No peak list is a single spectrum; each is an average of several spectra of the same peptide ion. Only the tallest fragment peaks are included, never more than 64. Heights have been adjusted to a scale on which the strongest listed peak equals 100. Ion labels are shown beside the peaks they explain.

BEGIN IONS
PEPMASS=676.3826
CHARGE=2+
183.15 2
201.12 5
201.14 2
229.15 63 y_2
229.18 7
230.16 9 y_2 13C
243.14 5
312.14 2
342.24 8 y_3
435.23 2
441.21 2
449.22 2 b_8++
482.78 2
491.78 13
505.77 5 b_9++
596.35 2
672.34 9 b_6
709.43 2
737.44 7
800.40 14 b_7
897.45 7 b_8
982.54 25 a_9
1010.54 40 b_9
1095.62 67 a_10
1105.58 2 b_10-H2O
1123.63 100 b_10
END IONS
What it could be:
- IGTDERQPLLPI (0.90)
Theoretical neutral mass: 1350.7507 Da; Intensity explained: 87%; Cleavages seen: 5 of 11; Residues the ladder does not order: I1-R6, P11-I12

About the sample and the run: Sample origin: Zea mays. For these spectra the fragmentation method was CID.